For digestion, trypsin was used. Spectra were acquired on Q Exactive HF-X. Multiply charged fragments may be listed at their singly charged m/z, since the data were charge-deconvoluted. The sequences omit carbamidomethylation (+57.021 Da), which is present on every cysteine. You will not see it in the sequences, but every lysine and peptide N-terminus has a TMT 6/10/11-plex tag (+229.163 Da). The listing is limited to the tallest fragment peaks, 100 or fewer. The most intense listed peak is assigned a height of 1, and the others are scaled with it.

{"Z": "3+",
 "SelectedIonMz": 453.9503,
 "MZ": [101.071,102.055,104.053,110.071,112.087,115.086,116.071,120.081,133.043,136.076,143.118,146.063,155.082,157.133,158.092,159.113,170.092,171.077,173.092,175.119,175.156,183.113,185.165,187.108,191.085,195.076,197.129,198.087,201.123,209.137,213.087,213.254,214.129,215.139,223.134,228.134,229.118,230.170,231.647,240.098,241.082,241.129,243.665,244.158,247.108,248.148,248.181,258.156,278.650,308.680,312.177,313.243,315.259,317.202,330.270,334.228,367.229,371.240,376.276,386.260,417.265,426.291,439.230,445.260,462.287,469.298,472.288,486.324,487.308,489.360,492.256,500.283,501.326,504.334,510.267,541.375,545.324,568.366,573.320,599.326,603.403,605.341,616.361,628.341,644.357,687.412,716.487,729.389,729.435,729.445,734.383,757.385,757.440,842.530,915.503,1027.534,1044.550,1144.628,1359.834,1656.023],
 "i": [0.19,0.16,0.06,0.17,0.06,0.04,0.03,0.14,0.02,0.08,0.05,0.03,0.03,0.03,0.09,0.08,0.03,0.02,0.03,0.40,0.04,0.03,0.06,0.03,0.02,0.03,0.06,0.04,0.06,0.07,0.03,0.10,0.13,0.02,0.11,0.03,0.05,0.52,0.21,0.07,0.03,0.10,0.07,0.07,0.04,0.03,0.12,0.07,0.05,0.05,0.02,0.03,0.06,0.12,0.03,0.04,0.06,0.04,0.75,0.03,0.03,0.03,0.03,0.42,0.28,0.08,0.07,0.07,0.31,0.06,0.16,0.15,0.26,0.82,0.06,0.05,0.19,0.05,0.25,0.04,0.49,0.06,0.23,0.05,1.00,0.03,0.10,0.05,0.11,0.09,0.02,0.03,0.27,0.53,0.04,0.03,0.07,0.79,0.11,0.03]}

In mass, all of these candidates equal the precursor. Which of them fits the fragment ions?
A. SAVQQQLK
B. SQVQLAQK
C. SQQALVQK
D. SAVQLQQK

SQQALVQK (C). b and y ions with a match: 4 for A, 4 for B, 9 for C and 4 for D.

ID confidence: firm, 99%
Ions assigned:
- 376.28: y1
- 504.33: y2
- 603.40: y3
- 716.49: y4
- 317.20: b1
- 445.26: b2
- 573.32: b3
- 644.36: b4
- 757.44: b5
- 486.32: y2-H2O
- 487.31: y2-NH3
- 244.16: y2-NH3 2+
- 417.27: a2
- 545.32: a3
- 616.36: a4
- 729.45: a5
- 1359.83: parent
- 101.07: imm Q
- 230.17: cleaved tag